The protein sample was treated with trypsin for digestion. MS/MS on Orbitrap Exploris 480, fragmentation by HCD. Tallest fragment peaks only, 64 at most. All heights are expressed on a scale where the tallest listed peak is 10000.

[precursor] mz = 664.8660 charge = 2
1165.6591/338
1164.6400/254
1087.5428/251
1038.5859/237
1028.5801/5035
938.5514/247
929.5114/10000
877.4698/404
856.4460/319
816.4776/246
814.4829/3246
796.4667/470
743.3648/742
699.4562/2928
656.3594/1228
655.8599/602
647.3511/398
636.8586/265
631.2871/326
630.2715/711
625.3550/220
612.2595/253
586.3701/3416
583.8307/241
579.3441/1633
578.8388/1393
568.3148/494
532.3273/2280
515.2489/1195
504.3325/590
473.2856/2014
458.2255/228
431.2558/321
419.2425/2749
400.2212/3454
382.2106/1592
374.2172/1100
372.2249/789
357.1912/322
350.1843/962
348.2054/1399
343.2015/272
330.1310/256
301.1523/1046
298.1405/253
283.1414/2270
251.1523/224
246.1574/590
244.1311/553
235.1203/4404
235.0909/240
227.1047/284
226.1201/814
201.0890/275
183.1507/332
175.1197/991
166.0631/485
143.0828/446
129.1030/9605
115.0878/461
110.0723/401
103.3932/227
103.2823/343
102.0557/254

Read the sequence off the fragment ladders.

The precursor m/z of 664.8660 at charge 2+ translates to a neutral mass of 1327.717 Da.

y series read C-terminus first; origin at water plus a proton (19.018):
y1 175.1197: +156.1019 = R
y2 246.1574: +71.0377 = A
y3 374.2172: +128.0598 = Q
y4 473.2856: +99.0684 = V
y5 586.3701: +113.0845 = L/I
y6 699.4562: +113.0861 = L/I
y7 814.4829: +115.0267 = D
y8 929.5114: +115.0285 = D
y9 1028.5801: +99.0687 = V
Remaining mass between the last y ion and MH+: 300.14 = a stretch of undetermined residues

The b series goes from the N-terminus, and its starting value is a proton (1.007):
b ion 301.1523: +300.1450 = a stretch of undetermined residues
b ion 400.2212: +99.0689 = V
b ion 515.2489: +115.0277 = D
b ion 630.2715: +115.0226 = D
b ion 743.3648: +113.0933 = L/I
b ion 856.4460: +113.0812 = L/I

Together the steps give (300.1450 Da)VDDLLVQAR, with each open stretch written as its mass. Any L could be I.

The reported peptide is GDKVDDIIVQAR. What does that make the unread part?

Gap 300.1450 -> GDK (300.143)
Its calculated mass is 1327.710 Da, and the precursor gives 1327.717.

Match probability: 99%
Annotated peaks: y1 (175.1197), int DK (244.1311), y2 (246.1574), b3-H2O (283.1414), b3 (301.1523), int VDD (330.1310), int DKV (343.2015), y3-NH3 (357.1912), a4 (372.2249), y3 (374.2172), b4-H2O (382.2106), b4 (400.2212), int DKVD (458.2255), y4 (473.2856), b5 (515.2489), y10++ (578.8388), y10++ iso1 (579.3441), y5 (586.3701), b6-H2O (612.2595), b6 (630.2715), precursor-H2O++ (655.8599), y6 (699.4562), b7 (743.3648), y7-H2O (796.4667), y7 (814.4829), b8 (856.4460), y8 (929.5114), y9 (1028.5801)